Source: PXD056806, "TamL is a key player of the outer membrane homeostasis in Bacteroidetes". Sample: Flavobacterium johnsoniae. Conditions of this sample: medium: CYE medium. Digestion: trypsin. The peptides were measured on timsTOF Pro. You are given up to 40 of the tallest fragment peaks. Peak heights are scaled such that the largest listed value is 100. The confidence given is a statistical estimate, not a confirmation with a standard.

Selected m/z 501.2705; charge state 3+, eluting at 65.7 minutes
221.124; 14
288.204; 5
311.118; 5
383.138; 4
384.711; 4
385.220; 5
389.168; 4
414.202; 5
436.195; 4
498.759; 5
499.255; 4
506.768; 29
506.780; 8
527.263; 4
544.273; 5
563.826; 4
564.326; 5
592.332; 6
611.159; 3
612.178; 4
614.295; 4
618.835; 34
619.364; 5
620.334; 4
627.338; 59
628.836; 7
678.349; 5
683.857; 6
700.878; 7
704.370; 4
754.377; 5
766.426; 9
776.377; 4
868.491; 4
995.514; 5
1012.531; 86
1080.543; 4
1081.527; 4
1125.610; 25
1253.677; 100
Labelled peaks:
mz,ion
1012.531,y(8)
506.768,y(8)^2+
1125.610,y(9) +I
1253.677,y(10) +Q
627.338,y(10)^2+
700.878,y(11)^2+ +F
766.426,y(6)-H2O
995.514,y(8)-NH3
618.835,y(10)-NH3^2+
221.124,a(2)
Ranked matches:
#1 TFQIPMQIRPDR (confidence 0.85)
Modifications: none; Formula: C66H108N20O18S; Calculated monoisotopic mass: 1500.7871 Da; Share of listed intensity explained: 72%; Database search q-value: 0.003; Organism: Flavobacterium johnsoniae; Neutral mass: 1500.790 Da; Peptide ends: one end was not made by the enzyme; Order taken from the database: P5-R12